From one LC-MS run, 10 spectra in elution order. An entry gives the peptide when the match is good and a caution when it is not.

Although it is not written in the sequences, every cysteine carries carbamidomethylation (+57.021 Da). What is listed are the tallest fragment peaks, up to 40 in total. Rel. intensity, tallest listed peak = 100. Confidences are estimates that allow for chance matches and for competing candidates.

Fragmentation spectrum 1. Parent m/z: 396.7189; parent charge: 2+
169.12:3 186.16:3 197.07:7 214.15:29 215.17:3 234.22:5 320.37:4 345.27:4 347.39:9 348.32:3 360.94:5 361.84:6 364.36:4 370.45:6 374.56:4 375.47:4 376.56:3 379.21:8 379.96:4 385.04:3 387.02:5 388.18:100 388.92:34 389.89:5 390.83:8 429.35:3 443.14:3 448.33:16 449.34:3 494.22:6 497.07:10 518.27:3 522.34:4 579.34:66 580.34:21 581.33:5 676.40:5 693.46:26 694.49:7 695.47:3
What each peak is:
234.22,y2 +SK
448.33,y4 +TL
579.34,y5 +M
693.46,y6 +N
214.15,b2 +VN
345.27,b3 +M
676.40,y6-NH3
197.07,b2-NH3
186.16,a2
347.39,y3 or y6++
388.18,precursor-H2O++
449.34,y4 M+1
580.34,y5 M+1
694.49,y6 M+1
First choice: VNMTLSK (85%)
Source protein: Small ribosomal subunit protein uS4 (LINF_070012400, A0A6L0XRV2); Taxon: Leishmania infantum; Residues the ladder does not order: T4-L5, S6-K7

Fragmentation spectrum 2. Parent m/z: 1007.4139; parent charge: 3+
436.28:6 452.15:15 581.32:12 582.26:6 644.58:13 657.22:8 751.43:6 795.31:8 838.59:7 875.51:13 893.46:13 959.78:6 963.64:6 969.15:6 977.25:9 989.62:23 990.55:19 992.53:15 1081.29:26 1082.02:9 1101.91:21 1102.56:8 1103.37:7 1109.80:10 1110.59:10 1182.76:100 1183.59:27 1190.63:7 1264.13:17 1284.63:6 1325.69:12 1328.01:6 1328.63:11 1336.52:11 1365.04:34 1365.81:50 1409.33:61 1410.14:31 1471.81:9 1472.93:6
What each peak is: none made
First choice: unknown

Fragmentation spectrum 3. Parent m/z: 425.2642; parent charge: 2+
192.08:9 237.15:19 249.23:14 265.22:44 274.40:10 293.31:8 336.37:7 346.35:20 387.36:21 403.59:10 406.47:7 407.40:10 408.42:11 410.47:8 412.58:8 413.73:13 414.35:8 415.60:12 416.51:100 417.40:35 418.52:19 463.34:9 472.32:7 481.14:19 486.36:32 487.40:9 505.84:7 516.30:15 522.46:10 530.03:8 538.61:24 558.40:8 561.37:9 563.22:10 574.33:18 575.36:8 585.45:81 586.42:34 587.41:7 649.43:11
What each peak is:
274.40,y2 +VR
387.36,y3 +L
486.36,y4 +V
585.45,y5 +V
293.31,y5++
265.22,b2 +YT
463.34,b4 +VV
558.40,b5-H2O
237.15,a2
336.37,a3
416.51,precursor-H2O++
487.40,y4 M+1
586.42,y5 M+1
First choice: YTVVLVR (90%)
Source protein: Hypothetical_protein_-_conserved (LINF_330022000, A0A6L0XZ38); Taxon: Leishmania infantum; Residues the ladder does not order: Y1-T2, V6-R7

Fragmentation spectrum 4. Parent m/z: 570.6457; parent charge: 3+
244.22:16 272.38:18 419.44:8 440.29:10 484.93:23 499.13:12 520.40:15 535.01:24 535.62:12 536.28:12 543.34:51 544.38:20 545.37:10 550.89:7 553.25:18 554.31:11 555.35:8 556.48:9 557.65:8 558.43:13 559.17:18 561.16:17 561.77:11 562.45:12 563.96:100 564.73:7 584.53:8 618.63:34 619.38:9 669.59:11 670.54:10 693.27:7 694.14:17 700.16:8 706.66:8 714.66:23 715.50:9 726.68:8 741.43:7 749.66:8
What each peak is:
543.34,y5
272.38,y5++
693.27,y14++
749.66,y15++ +L
669.59,b7
419.44,b9++ +PA
520.40,b11++ +DS
584.53,b12++ +Q
741.43,y7-NH3
544.38,y5 M+1
First choice: VLLGATNPADSQPGTIR (90%)
Source protein: Nucleoside diphosphate kinase (LINF_320036700, A0A6L0XYD8); Taxon: Leishmania infantum; Residues the ladder does not order: V1-L2, G4-N7, P8-A9, D10-S11, P13-R17

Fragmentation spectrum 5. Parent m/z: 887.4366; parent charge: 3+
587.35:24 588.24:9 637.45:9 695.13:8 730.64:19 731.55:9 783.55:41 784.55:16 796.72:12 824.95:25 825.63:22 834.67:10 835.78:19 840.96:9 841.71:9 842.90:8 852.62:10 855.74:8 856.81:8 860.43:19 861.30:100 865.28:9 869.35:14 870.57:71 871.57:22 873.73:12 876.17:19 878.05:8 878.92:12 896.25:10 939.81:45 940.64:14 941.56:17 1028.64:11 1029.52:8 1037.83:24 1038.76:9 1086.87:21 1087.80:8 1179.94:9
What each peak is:
587.35,y5
783.55,y7 +PV
870.57,y8 +S
941.56,y9 +A
835.78,y19++
637.45,b6
796.72,b18++
824.95,b19++ +G
860.43,b20++ +A
896.25,b21++ +A
939.81,b22++ +S
1037.83,b24++ +PV
695.13,b15-H2O++
730.64,b16-H2O++
1028.64,b24-H2O++
588.24,y5 M+1
784.55,y7 M+1
871.57,y8 M+1
First choice: FPASSFPVSATAAATAGGGAASPVPDAER (90%)
Residues the ladder does not order: F1-F6, P7-A10, T11-G18, P23-V24, P25-R29

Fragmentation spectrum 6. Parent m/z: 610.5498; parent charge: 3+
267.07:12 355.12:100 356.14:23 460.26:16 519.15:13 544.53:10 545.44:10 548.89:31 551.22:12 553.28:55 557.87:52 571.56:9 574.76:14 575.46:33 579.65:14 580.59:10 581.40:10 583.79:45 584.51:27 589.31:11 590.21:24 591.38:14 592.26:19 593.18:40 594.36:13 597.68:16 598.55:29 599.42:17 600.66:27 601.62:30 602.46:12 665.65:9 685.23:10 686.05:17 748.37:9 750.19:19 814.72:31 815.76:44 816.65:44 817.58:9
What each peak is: none made
First choice: not identified

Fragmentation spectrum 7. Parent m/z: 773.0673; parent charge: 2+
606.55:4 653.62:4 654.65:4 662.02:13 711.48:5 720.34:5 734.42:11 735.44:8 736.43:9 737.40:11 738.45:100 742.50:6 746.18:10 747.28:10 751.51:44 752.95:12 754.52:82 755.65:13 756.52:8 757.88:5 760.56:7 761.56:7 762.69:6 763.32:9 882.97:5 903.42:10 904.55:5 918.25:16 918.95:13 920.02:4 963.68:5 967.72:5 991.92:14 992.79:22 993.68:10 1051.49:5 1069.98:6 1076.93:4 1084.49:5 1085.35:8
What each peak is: none made
First choice: not identified

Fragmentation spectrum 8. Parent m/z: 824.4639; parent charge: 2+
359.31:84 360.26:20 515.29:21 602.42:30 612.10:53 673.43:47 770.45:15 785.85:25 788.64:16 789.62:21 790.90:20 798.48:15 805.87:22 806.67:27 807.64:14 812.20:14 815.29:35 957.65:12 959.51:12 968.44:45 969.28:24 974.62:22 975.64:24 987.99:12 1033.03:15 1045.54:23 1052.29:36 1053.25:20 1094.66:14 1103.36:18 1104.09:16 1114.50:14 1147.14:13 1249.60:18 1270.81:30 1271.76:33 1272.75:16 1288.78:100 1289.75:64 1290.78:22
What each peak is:
359.31,y3 +PSR
515.29,y5 +GV
602.42,y6 +S
673.43,y7 +A
974.62,y10 +STL
1045.54,y11 +A
975.64,b9
957.65,b9-H2O
1271.76,b13-H2O
815.29,precursor-H2O++
360.26,y3 M+1
First choice: GLIYRASTLASGVPSR (90%)
Residues the ladder does not order: G1-R5, S7-L9, G12-V13, P14-R16

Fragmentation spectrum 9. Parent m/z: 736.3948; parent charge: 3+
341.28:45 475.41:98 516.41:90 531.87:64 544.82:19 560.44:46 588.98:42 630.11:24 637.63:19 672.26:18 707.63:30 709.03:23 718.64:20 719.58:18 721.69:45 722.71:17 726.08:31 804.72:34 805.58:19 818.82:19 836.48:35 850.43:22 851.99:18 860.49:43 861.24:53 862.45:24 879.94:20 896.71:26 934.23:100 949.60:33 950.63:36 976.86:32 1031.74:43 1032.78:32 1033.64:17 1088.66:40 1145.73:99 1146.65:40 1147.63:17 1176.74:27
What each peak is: none made
First choice: no peptide assigned

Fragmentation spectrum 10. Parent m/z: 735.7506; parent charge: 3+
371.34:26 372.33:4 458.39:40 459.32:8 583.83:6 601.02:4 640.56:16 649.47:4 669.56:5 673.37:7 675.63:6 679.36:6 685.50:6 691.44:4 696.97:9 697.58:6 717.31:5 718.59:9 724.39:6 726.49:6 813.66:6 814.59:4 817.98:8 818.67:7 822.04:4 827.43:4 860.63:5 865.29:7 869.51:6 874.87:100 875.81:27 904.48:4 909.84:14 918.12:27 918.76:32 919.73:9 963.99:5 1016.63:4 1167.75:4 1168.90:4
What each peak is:
458.39,y4
685.50,y6 +NI
813.66,y7 +Q
583.83,b13++
640.56,b14++ +L
696.97,b15++ +L
817.98,b17++ +QN
874.87,b18++ +I
371.34,y3 or b4
918.12,y18++ or b19++
459.32,y4 M+1
First choice: IGEATDPAVAAAVLLQNISPVR (60%)

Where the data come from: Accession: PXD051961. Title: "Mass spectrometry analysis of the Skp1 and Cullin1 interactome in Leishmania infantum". The biological source of the sample is Leishmania infantum. The sample: material: promastigote cells; genotype: 3xmyc-mCherry::CUL1 tagged; treatment: anti-myc pull-down, bait CUL1; extract: anti-myc immunoprecipitate, on-bead tryptic digest. Digested with trypsin. The peptide ions were fragmented by CID; the mass spectrometer was LTQ Orbitrap Velos. Low-resolution MS/MS; allow 0.5 m/z on fragment masses.